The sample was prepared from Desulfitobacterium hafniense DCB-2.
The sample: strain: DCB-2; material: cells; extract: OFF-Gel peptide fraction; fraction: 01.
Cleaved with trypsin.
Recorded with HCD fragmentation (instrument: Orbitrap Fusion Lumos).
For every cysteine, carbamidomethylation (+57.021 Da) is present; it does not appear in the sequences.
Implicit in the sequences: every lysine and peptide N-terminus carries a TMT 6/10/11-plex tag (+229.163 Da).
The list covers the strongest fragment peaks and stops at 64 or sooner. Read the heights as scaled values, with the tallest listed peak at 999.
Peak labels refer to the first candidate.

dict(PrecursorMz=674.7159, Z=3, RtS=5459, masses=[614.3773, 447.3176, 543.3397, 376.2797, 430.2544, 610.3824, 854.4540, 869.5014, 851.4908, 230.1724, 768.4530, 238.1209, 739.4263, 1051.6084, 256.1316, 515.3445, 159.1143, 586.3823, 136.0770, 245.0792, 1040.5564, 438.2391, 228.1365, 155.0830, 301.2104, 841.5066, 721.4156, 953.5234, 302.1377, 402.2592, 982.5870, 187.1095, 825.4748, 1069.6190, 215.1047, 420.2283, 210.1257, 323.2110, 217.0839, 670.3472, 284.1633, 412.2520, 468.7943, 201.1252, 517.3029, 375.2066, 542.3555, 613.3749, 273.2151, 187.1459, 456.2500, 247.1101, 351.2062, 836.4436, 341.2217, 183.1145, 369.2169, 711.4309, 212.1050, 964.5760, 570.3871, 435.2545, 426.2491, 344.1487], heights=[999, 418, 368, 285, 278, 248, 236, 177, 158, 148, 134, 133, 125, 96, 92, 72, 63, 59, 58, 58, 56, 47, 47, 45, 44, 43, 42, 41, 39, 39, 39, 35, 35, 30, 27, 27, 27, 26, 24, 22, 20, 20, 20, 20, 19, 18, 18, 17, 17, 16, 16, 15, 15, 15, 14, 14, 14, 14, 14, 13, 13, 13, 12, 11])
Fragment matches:
y1 376.2797
y2 447.3176
y3 610.3824
y4 739.4263
y5 854.4540
y6 953.5234
y7 1040.5564
b1 301.2104
b2 430.2544
b3 543.3397
b4 614.3773
b5 711.4309
b6 768.4530
b7 869.5014
b8 982.5870
b9 1069.6190
y4-H2O 721.4156
y5-H2O 836.4436
b7-H2O 851.4908
b8-H2O 964.5760
b9-H2O 1051.6084
a1 273.2151
a2 402.2592
a3 515.3445
a4 586.3823
a7 841.5066
PG internal 155.0830
SV-CO internal 159.1143
LS-H2O internal 183.1145
SV internal 187.1095
LS internal 201.1252
VD internal 215.1047
DE-CO internal 217.0839
PGT-H2O internal 238.1209
DE internal 245.0792
PGT internal 256.1316
SVD internal 302.1377
VDE internal 344.1487
PGTL internal 369.2169
PGTLS internal 456.2500
immonium Y 136.0770
whole tag 230.1724
First choice: AEIAPGTLSVDEYAK
Posterior probability: 99%
Other candidates: none in contention
Monoisotopic mass: 2021.1087 Da; Matched intensity: 91%; Bond coverage: 14 of 14; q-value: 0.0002; Protein: nitrite reductase (cytochrome; ammonia-forming) (Dhaf_4234, B8FUH1); Residues: 22-36; Protein's organism: Desulfitobacterium hafniense; Order not fixed by the main ion series: none